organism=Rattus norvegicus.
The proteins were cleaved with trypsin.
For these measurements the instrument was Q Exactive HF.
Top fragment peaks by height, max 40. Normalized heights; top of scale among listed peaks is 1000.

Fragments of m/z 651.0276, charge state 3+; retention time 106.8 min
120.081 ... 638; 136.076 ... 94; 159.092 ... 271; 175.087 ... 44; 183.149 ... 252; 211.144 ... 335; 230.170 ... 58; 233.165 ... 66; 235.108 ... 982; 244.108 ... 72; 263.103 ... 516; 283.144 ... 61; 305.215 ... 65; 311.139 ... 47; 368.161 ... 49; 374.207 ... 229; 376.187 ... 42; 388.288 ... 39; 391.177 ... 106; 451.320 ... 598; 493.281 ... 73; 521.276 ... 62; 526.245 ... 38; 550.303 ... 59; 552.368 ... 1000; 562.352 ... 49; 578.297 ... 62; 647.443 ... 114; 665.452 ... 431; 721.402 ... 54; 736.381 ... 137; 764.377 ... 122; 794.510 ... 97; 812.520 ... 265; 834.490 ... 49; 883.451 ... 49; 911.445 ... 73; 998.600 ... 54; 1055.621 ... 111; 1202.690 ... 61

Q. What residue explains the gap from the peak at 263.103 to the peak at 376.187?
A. Taking the difference yields 113.084, in agreement with leucine or isoleucine (L/I), residue mass 113.084.

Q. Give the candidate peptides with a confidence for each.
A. DFLPLYFGWFLTK[TMTpro]
Match confidence: secure, 99%
Runners-up: n/a

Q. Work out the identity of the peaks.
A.
552.368: y2
235.108: a2
120.081: imm F
451.320: y1
263.103: b2
665.452: y3
211.144: internal-LP
159.092: imm W
812.520: y4
183.149: internal-LP-CO
374.207: internal-PLY
764.377: internal-PLYFGW
647.443: y3-H2O
1055.621: y6
391.177: internal-FGW
794.510: y4-H2O
136.076: imm Y
244.108: internal-GW
305.215: intact tag
578.297: internal-PLYFG
521.276: internal-PLYF
283.144: internal-YF-CO
1202.690: y7
998.600: y5
368.161: internal-YFG
311.139: internal-YF
376.187: b3